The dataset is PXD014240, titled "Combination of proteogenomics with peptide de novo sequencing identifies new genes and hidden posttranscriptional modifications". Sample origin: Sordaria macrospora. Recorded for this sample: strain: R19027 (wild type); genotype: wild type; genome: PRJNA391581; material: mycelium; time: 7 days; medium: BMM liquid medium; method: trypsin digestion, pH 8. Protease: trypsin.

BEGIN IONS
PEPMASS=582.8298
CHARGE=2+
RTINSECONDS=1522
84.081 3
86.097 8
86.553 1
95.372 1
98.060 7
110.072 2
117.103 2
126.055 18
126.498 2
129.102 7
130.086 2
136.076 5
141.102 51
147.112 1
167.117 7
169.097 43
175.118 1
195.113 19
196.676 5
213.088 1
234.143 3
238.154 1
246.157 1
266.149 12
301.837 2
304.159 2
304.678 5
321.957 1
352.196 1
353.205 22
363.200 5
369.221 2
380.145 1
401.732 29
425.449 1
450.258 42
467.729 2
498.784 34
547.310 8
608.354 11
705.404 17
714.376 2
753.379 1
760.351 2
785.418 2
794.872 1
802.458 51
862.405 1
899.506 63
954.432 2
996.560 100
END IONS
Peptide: APPPPPPAAPPR (99%)
Modified residues: none
Elemental formula: C55H85N15O13
Intensity explained: 85%
Backbone bonds with an ion: 8 of 11
Protein's organism: Sordaria macrospora
Order not shown by the fragments: P7-A9
Fragment annotation: a(2) = 141.102; int(PP-28) = 167.117; b(2) = 169.097; y(1) = 175.118; int(PP) = 195.113; a(3) = 238.154; b(3) = 266.149; y(6)^2 = 304.678; y(3)-17 = 352.196; y(7)^2 = 353.205; b(4) = 363.200; y(3) = 369.221; y(8)^2 = 401.732; y(9)^2 = 450.258; y(10)^2 = 498.784; y(11)^2 = 547.310; y(6) = 608.354; y(7) = 705.404; y(8) = 802.458; y(9) = 899.506; y(10) = 996.560